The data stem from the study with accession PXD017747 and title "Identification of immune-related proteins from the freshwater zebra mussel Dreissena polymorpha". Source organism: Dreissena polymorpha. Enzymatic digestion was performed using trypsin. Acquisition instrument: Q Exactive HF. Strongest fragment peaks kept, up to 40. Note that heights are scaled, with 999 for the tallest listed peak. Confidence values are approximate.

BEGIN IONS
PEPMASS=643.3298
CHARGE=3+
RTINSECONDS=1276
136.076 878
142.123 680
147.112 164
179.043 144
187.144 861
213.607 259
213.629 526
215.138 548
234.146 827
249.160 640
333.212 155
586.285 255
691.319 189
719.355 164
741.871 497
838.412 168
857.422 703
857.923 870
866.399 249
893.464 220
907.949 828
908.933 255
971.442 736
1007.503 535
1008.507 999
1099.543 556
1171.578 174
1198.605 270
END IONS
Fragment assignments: 147.112 y1 +K; 234.146 y2 +S; 333.212 y3 +V; 719.355 y6 +EEQ; 971.442 y8 +HD; 1099.543 y9 +K; 1198.605 y10 +V; 741.871 y13²⁺ +GQV; 857.422 y16²⁺ +GSS; 907.949 y17²⁺ +T; 215.138 b2 +IT; 187.144 a2; 857.923 y16²⁺ isotope
Candidates, best first: {"ITGSSGQVVKHDEEQVSK": 0.99}
Modified residues: none | Monoisotopic mass: 1926.9647 Da | Explained intensity: 54% | Backbone bonds with an ion: 10 of 17 | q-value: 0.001